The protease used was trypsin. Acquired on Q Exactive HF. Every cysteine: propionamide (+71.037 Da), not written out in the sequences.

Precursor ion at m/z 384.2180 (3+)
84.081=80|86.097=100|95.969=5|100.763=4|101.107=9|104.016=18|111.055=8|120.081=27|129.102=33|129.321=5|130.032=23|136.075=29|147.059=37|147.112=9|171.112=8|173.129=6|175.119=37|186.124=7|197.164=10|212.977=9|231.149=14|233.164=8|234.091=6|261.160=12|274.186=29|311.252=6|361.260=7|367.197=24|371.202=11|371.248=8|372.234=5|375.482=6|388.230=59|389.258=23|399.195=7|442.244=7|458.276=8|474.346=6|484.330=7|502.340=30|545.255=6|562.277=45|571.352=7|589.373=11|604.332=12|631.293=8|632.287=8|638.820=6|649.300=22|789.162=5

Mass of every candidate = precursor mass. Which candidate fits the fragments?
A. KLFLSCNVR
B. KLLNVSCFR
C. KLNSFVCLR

KLFLSCNVR, candidate A. Series b and y, matched ions: 8 for A, 1 for B and 1 for C.

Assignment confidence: 99%
Fragment annotation: 86.097 -> immonium L/I; 84.081 -> immonium K-NH3; 388.230 -> y3; 562.277 -> y4; 175.119 -> y1; 502.340 -> b4; 274.186 -> y2; 120.081 -> immonium F; 389.258 -> b3; 649.300 -> y5; 261.160 -> LF internal; 371.202 -> y3-NH3; 589.373 -> b5; 101.107 -> a1; 632.287 -> y5-NH3; 371.248 -> b3-H2O; 233.164 -> LF-CO internal; 631.293 -> y5-H2O; 361.260 -> a3; 571.352 -> b5-H2O; 484.330 -> b4-H2O; 186.124 -> b3-H2O++; 474.346 -> a4; 545.255 -> y4-NH3; 372.234 -> b3-NH3